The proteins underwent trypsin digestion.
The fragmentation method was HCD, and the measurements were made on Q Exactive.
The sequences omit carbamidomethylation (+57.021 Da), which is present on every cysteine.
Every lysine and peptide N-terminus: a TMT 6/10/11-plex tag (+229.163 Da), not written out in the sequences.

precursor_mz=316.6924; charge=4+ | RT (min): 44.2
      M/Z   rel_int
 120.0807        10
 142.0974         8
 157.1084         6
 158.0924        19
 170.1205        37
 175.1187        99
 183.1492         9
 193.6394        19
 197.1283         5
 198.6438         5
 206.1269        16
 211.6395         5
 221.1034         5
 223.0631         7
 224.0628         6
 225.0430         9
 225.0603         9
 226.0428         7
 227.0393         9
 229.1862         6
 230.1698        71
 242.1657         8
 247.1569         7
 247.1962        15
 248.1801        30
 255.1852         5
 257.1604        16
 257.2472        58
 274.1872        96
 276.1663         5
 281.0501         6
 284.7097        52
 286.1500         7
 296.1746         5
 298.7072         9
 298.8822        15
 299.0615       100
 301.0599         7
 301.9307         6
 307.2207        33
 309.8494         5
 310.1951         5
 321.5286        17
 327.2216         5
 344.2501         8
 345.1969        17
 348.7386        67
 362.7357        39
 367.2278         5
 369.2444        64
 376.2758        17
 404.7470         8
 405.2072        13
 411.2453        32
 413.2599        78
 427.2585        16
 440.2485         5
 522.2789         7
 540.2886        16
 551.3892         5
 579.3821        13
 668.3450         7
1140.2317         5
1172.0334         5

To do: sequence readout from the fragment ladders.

The precursor ion at m/z 316.6924 carries charge 4+, so its neutral mass is 1262.740 Da.

y series read C-terminus first; origin at water plus a proton (19.018):
y1 175.1187: +156.1009 = R
y2 274.1872: +99.0685 = V
y3 411.2453: +137.0581 = H
y4 540.2886: +129.0433 = E
y5 668.3450: +128.0564 = Q
MH+ minus the last y ion: 595.40 = unidentified residues

Together the steps give [595.40]QEHVR, with each open stretch written as its mass.

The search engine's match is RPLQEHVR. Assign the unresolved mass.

The gap of 595.40 is (+229.16)-RPL, calculated 595.401.
Total: 1262.741 Da calculated, 1262.740 Da from the precursor.

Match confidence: 0.99
Annotation:
* 157.11 = y1-H2O+
* 158.09 = y1-NH3+
* 175.12 = y1+
* 193.64 = b1++
* 206.13 = y3++
* 230.17 = tag ion
* 242.17 = b2++
* 257.16 = y2-NH3+
* 274.19 = y2+
* 298.71 = b3++
* 362.74 = b4++
* 411.25 = y3+
* 427.26 = b5++
* 522.28 = y4-H2O+
* 540.29 = y4+
* 579.38 = b3-NH3+
* 668.35 = y5+